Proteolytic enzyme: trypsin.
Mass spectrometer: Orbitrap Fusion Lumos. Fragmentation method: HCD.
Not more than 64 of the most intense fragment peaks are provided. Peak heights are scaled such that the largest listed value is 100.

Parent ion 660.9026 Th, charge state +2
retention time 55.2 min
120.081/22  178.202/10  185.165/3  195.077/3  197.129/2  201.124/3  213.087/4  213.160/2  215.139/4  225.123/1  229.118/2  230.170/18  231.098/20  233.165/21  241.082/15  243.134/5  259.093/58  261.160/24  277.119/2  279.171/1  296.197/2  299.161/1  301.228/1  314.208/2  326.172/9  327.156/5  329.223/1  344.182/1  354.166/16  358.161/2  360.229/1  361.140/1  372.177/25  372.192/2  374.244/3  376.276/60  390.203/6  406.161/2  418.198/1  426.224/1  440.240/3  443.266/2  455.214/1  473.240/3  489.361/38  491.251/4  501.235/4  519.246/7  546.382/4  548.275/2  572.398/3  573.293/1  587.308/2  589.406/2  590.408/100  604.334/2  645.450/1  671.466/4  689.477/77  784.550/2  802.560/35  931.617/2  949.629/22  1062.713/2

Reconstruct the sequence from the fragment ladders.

The precursor has m/z 660.9026 and charge 2+, which gives a neutral mass of 1319.791 Da.

y fragments, read from the C-terminus, starting with one water and one proton (19.018):
y1 376.276: +357.258 = K(+229.16)
y2 489.361: +113.085 = L/I
y3 590.408: +101.047 = T
y4 689.477: +99.069 = V
y5 802.560: +113.083 = L/I
y6 949.629: +147.069 = F
y7 1062.713: +113.084 = L/I
Delta (MH+ - last y): 258.08 = tentatively E + E

The b ladder begins at 1.007 (a proton) and is read from the N-terminus:
b2 259.093: +258.086 = tentatively E + E
b3 372.177: +113.084 = L/I
b4 519.246: +147.069 = F

That gives [258.086 Da]LFLVTLK[TMT6plex]; these steps do not settle the rest. L is written for L/I.

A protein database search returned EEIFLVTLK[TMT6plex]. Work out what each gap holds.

- EE: calculated 258.085, observed 258.086
Whole peptide: calculated 1319.790 Da, measured 1319.791.

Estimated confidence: 0.99
Marked peaks:
| m/z | ion |
|---|---|
| 590.408 | y3 |
| 689.477 | y4 |
| 376.276 | y1 |
| 259.093 | b2 |
| 489.361 | y2 |
| 802.560 | y5 |
| 372.177 | b3 |
| 261.160 | int. IF |
| 949.629 | y6 |
| 120.081 | F immonium |
| 233.165 | int. IF-CO |
| 231.098 | a2 |
| 230.170 | tag ion |
| 354.166 | b3-H2O |
| 241.082 | b2-H2O |
| 519.246 | b4 |
| 390.203 | int. EIF |
| 243.134 | int. EI |
| 501.235 | b4-H2O |
| 671.466 | y4-H2O |
| 215.139 | int. TL |
| 491.251 | a4 |
| 572.398 | y3-H2O |
| 185.165 | int. LV-CO |
| 374.244 | int. IFL |
| 201.124 | int. VT |
| 213.160 | int. LV |
| 296.197 | int. LVT-H2O |
| 784.550 | y5-H2O |
| 1062.713 | y7 |
| 372.192 | int. EIF-H2O |
| 931.617 | y6-H2O |
| 197.129 | int. TL-H2O |
| 314.208 | int. LVT |
| 360.229 | int. FLV |
| 225.123 | int. EI-H2O |
| 344.182 | a3 |